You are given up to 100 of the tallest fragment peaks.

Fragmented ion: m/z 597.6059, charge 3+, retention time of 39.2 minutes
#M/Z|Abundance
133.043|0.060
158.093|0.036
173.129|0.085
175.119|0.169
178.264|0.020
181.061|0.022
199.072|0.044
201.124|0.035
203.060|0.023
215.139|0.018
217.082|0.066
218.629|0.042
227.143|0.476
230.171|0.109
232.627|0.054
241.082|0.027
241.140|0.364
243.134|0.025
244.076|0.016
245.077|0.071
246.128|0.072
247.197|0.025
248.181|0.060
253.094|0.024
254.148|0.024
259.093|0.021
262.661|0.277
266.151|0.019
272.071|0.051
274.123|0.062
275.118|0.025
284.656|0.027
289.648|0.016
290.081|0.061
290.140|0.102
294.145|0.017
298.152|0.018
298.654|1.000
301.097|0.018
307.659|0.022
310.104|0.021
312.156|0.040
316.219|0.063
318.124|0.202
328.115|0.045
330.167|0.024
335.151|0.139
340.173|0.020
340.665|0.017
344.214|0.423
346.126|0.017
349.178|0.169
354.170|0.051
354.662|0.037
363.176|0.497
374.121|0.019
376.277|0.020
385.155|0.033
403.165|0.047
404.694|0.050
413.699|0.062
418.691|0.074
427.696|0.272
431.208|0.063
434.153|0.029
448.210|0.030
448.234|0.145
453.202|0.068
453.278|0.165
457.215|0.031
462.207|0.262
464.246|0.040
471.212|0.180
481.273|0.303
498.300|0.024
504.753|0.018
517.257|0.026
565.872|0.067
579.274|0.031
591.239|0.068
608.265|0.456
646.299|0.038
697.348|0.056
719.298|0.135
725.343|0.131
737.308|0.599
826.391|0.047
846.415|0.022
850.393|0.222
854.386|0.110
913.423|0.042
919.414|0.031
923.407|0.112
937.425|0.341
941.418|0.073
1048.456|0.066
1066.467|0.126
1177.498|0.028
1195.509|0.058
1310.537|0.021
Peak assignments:
- imm C(cam), 133.043
- y1-NH3, 158.093
- int SL-CO, 173.129
- y1, 175.119
- int ES-H2O, 199.072
- int SL, 201.124
- int LE-CO, 215.139
- int ES, 217.082
- tag ion, 230.171
- b2-NH3^2, 232.627
- int EE-H2O, 241.082
- b2^2, 241.140
- int LE, 243.134
- int DE, 245.077
- int C[+57.0215]L-CO, 246.128
- int HD, 253.094
- int EE, 259.093
- int EC[+57.0215]-H2O, 272.071
- int C[+57.0215]L, 274.123
- b3-H2O^2, 289.648
- int EC[+57.0215], 290.081
- b3-NH3^2, 290.140
- b3^2, 298.654
- int ESL-H2O, 312.156
- a1, 316.219
- y2-NH3, 318.124
- int EES-H2O, 328.115
- int ESL, 330.167
- y2, 335.151
- b1, 344.214
- int EES, 346.126
- b4-H2O^2, 354.170
- b4-NH3^2, 354.662
- b4^2, 363.176
- int DEE, 374.121
- int LEC[+57.0215]-H2O, 385.155
- int LEC[+57.0215], 403.165
- b5-H2O^2, 418.691
- b5^2, 427.696
- y3-NH3, 431.208
- int C[+57.0215]LC[+57.0215], 434.153
- y3, 448.234
- a2, 453.278
- b6-H2O^2, 462.207
- b2-NH3, 464.246
- b6^2, 471.212
- b2, 481.273
- b3-NH3, 579.274
- y4-NH3, 591.239
- y4, 608.265
- a4, 697.348
- y5-H2O, 719.298
- b4, 725.343
- y5, 737.308
- a5, 826.391
- y6, 850.393
- b5, 854.386
- a6, 913.423
- y7-H2O, 919.414
- b6-H2O, 923.407
- y7, 937.425
- b6, 941.418
- y8-H2O, 1048.456
- y8, 1066.467
- y9-H2O, 1177.498
- y9, 1195.509
- y10, 1310.537
Peptide call: [+229.1629]-NHDEESLEC[+57.0215]LC[+57.0215]R
Estimated probability: 99%
Molecular formula: C68[13C]4H116N21[15N]O27S2
Precursor mass error: +1.8 ppm
Explained intensity: 82%
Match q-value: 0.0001
Order not shown by the fragments: none

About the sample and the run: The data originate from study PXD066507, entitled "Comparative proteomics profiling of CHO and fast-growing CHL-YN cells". The sample is from Cricetulus griseus. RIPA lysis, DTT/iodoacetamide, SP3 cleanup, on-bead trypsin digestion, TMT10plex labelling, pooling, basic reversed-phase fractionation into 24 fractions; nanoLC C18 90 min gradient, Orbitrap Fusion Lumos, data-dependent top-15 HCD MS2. Sample details: tmt channels: CHO-K1-IgG cells, CHL-YN-IgG cells, lung tissue (triplicates); fraction: 24. The proteins had been digested by trypsin. Spectra from Orbitrap Fusion Lumos, fragmentation method HCD.